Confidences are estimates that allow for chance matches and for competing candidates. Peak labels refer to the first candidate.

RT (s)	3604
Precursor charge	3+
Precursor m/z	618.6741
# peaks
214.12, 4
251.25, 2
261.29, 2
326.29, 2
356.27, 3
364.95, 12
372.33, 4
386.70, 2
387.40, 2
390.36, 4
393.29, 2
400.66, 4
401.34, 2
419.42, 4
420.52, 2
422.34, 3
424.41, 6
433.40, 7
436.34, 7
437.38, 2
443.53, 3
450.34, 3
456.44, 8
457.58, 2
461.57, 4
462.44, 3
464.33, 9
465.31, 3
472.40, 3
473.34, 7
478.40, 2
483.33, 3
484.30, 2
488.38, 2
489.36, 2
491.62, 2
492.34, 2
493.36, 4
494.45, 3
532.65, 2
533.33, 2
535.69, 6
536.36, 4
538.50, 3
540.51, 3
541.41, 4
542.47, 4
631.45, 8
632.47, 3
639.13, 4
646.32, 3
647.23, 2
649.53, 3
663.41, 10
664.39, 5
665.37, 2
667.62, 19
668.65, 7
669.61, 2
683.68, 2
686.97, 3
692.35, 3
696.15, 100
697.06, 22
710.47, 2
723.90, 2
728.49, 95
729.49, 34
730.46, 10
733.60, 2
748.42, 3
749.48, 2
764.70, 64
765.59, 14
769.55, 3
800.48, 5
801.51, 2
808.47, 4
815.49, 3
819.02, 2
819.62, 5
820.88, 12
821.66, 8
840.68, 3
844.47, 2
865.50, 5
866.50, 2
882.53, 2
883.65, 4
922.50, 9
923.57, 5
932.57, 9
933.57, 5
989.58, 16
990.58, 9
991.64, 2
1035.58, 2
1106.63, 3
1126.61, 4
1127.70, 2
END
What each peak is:
728.49 → y8
364.95 → y8 2+
865.50 → y9
922.50 → y10
1035.58 → y11
1106.63 → y12
667.62 → y15 2+
696.15 → y16 2+
764.70 → y17 2+
820.88 → y18 2+
214.12 → b2
464.33 → b4
748.42 → b8
932.57 → b10
989.58 → b11
1126.61 → b12
710.47 → y8-H2O
465.31 → b4 13C
729.49 → y8 13C
866.50 → y9 13C
923.57 → y10 13C
933.57 → b10 13C
990.58 → b11 13C
1127.70 → b12 13C
Proposed peptide: VNIHGGAVAIGHPIGASGAR, firm
Formula: C80H132N28O23
Calculated mass: 1853.0020 Da
Precursor mass error: -0.8 ppm
Intensity explained: 59%
Protein match: Acetyl-CoA acetyltransferase (B9G79_08670, A0A1Z3N832)
Order not fixed by the main ion series: V1-N2, G6-V8, P13-R20

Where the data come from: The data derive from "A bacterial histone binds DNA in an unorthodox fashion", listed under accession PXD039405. Sample conditions: organism: Bdellovibrio bacteriovorus; material: cells; extract: sucrose gradient top fraction (soluble cytosolic proteins); method: LTQ Orbitrap Velos, CID, 120 min stepped gradient. Cleavage enzyme: trypsin. Ion dissociation was performed by CID. MS2 resolution: low (0.5 m/z tolerance).